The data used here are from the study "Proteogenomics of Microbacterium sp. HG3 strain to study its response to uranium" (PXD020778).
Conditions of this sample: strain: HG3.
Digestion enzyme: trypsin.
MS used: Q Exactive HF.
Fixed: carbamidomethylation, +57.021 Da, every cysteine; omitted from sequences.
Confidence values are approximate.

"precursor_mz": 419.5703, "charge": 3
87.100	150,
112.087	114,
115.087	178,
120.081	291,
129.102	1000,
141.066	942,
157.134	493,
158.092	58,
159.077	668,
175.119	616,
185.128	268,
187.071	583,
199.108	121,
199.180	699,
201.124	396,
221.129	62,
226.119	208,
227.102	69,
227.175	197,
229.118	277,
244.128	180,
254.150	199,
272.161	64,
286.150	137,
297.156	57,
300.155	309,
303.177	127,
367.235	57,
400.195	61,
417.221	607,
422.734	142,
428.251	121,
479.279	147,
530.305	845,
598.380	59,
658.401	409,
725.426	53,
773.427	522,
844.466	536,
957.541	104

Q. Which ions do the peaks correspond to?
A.
175.119,y1
303.177,y2
417.221,y3
530.305,y4
658.401,y5
773.427,y6
844.466,y7
422.734,y7++
957.541,y8
479.279,y8++
187.071,b2
300.155,b3
158.092,y1-NH3
286.150,y2-NH3
400.195,y3-NH3
159.077,a2
272.161,a3
157.134,int. LA-CO
185.128,int. LA
199.180,int. LL-CO
201.124,int. DL-CO
227.175,int. LL
229.118,int. DL
244.128,int. DK
428.251,int. LADK
112.087,immonium R-NH3

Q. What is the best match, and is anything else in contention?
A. ADLLADKLNQR - confident

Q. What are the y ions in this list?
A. y1, y2, y3, y4, y5, y6, y7 and y8.